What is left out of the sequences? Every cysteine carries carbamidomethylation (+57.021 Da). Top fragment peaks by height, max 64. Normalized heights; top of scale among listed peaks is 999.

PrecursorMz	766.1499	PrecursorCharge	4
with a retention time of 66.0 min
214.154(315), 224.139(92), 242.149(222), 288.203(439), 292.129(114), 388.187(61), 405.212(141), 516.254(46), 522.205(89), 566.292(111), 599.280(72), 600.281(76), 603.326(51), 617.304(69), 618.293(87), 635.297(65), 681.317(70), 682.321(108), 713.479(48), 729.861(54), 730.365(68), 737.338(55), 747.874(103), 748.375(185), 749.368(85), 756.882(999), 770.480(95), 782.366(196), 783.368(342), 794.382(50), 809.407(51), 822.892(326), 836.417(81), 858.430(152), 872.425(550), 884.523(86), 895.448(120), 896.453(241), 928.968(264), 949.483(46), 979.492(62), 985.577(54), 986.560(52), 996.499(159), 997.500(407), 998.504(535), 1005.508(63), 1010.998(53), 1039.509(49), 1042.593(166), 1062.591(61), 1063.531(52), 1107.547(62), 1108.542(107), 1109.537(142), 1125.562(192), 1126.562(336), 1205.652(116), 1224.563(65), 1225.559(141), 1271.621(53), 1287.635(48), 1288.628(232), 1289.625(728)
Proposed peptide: RSSFVCVILSHGDEGVIYGTNGPVELKK
P(correct): 90%
Calculated mass: 3060.5703 Da; Precursor mass error: +0.1 ppm; Share of listed intensity explained: 22%; Bond coverage: 13 of 27; From protein: Caspase-3 (Casp3, P70677); Protein's organism: Mus musculus; Observed mass: 3060.570 Da; Residues whose order the peaks leave open: R1-C6, S10-D13, G22-K28
Fragment ions:
214.154(315) <?>, 224.139(92) <?>, 242.149(222) <?>, 288.203(439) <?>, 292.129(114) <?>, 388.187(61) <?>, 405.212(141) <?>, 516.254(46) <?>, 522.205(89) <?>, 566.292(111) <b10-H2O^2>, 599.280(72) <?>, 600.281(76) <?>, 603.326(51) <y11^2>, 617.304(69) <?>, 618.293(87) <?>, 635.297(65) <?>, 681.317(70) <?>, 682.321(108) <?>, 713.479(48) <?>, 729.861(54) <b13^2>, 730.365(68) <b13^2 13C>, 737.338(55) <b6>, 747.874(103) <?>, 748.375(185) <?>, 749.368(85) <?>, 756.882(999) <?>, 770.480(95) <y7>, 782.366(196) <?>, 783.368(342) <?>, 794.382(50) <b14^2>, 809.407(51) <?>, 822.892(326) <b15^2>, 836.417(81) <b7>, 858.430(152) <?>, 872.425(550) <b16^2>, 884.523(86) <y8>, 895.448(120) <?>, 896.453(241) <?>, 928.968(264) <b17^2>, 949.483(46) <b8>, 979.492(62) <?>, 985.577(54) <y9>, 986.560(52) <?>, 996.499(159) <?>, 997.500(407) <?>, 998.504(535) <?>, 1005.508(63) <?>, 1010.998(53) <?>, 1039.509(49) <?>, 1042.593(166) <y10>, 1062.591(61) <b9>, 1063.531(52) <?>, 1107.547(62) <?>, 1108.542(107) <?>, 1109.537(142) <?>, 1125.562(192) <?>, 1126.562(336) <?>, 1205.652(116) <y11>, 1224.563(65) <?>, 1225.559(141) <?>, 1271.621(53) <?>, 1287.635(48) <?>, 1288.628(232) <?>, 1289.625(728) <?>
Looks chimeric with: QLYQTLTDYDIR, charge 2, m/z 764.88; its peaks: 242.149 -> b2, 288.203 -> y2, 405.212 -> b3, 681.317 -> y5, 782.366 -> y6, 895.448 -> y7, 996.499 -> y8

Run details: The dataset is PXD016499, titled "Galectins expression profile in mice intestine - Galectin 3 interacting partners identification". The biological source of the sample is Mus musculus. Proteins were proteolysed with trypsin. Dissociation method: HCD.